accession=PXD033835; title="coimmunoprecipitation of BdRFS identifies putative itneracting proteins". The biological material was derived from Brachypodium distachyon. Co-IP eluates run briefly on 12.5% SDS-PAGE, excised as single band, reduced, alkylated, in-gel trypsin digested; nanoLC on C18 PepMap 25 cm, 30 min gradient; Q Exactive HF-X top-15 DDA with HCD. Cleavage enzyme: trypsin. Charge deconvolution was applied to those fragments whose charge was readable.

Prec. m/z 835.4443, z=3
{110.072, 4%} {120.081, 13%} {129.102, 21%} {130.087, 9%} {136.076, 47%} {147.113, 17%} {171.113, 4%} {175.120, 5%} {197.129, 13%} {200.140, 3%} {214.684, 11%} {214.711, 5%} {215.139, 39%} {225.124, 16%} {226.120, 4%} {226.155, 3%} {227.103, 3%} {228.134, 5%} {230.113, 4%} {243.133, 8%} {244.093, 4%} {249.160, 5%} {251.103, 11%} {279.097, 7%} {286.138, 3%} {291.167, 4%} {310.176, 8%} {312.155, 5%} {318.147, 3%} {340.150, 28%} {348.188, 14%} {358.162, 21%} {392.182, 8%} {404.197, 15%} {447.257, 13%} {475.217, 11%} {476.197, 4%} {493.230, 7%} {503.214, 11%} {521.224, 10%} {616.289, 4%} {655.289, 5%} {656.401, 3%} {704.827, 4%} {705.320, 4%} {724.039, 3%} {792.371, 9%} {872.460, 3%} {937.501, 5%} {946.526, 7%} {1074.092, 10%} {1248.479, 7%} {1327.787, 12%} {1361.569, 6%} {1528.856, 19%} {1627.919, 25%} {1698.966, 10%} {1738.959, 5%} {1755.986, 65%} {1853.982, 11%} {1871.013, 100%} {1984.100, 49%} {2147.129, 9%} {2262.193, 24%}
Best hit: ELDYLDGAVSNPKRPFAAIVGGSK (0.99)
Modifications: none | Backbone bonds with an ion: 13 of 23 | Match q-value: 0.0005 | Residues the ladder does not order: E1-L2, S10-N11, P12-I19, G22-S23
Peak assignments:
{110.072, 4%}[?] {120.081, 13%}[immonium F] {129.102, 21%}[y(1)-H2O] {130.087, 9%}[y(1)-NH3] {136.076, 47%}[immonium Y] {147.113, 17%}[y(1)] {171.113, 4%}[AV internal] {175.120, 5%}[?] {197.129, 13%}[?] {200.140, 3%}[?] {214.684, 11%}[?] {214.711, 5%}[?] {215.139, 39%}[a(2)] {225.124, 16%}[b(2)-H2O] {226.120, 4%}[?] {226.155, 3%}[PK internal] {227.103, 3%}[?] {228.134, 5%}[GAV internal] {230.113, 4%}[?] {243.133, 8%}[b(2)] {244.093, 4%}[DGA internal] {249.160, 5%}[?] {251.103, 11%}[DY-CO internal] {279.097, 7%}[DY internal] {286.138, 3%}[LDG internal] {291.167, 4%}[y(3)] {310.176, 8%}[?] {312.155, 5%}[?] {318.147, 3%}[?] {340.150, 28%}[b(3)-H2O] {348.188, 14%}[y(4)] {358.162, 21%}[b(3)] {392.182, 8%}[LDY internal] {404.197, 15%}[?] {447.257, 13%}[y(5)] {475.217, 11%}[?] {476.197, 4%}[?] {493.230, 7%}[a(4)] {503.214, 11%}[b(4)-H2O] {521.224, 10%}[b(4)] {616.289, 4%}[?] {655.289, 5%}[?] {656.401, 3%}[?] {704.827, 4%}[?] {705.320, 4%}[?] {724.039, 3%}[?] {792.371, 9%}[?] {872.460, 3%}[?] {937.501, 5%}[?] {946.526, 7%}[?] {1074.092, 10%}[y(21)^2] {1248.479, 7%}[?] {1327.787, 12%}[y(13)] {1361.569, 6%}[?] {1528.856, 19%}[y(15)] {1627.919, 25%}[y(16)] {1698.966, 10%}[y(17)] {1738.959, 5%}[y(18)-NH3] {1755.986, 65%}[y(18)] {1853.982, 11%}[y(19)-NH3] {1871.013, 100%}[y(19)] {1984.100, 49%}[y(20)] {2147.129, 9%}[?] {2262.193, 24%}[y(22)]